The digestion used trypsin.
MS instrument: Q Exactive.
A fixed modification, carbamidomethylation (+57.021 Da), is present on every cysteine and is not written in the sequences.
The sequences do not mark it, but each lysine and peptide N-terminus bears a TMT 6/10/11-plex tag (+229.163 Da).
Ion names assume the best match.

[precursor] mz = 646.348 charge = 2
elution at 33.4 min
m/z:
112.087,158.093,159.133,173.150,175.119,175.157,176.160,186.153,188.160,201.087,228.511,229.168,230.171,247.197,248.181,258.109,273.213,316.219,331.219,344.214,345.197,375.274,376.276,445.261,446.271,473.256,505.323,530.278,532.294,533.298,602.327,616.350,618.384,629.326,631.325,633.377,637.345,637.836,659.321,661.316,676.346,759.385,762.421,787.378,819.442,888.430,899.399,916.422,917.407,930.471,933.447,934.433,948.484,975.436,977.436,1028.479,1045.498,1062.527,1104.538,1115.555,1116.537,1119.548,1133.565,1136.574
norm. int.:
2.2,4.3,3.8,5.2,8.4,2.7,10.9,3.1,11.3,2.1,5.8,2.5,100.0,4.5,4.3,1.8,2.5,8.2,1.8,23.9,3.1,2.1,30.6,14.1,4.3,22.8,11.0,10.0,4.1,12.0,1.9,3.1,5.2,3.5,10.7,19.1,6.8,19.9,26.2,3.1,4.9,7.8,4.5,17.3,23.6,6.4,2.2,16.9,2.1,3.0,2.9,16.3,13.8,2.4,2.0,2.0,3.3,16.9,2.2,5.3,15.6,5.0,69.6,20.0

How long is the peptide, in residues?
Number of residues: 7.

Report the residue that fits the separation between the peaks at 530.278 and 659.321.
gap=129.043; residue=glutamate (E); residue mass=129.043

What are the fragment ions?
tag ion: 230.171
EQ internal: 258.109
a(1): 316.219
b(1): 344.214
y(1): 376.276
a(2): 445.261
b(2): 473.256
y(2): 505.323
b(3): 530.278
y(3)-NH3: 616.350
a(4): 631.325
y(3): 633.377
prec-H2O++: 637.345
prec-NH3++: 637.836
b(4): 659.321
a(5): 759.385
y(4): 762.421
b(5): 787.378
y(5): 819.442
a(6): 888.430
b(6)-NH3: 899.399
b(6): 916.422
y(6)-H2O: 930.471
y(6): 948.484

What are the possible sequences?
NEGEQEK, 0.99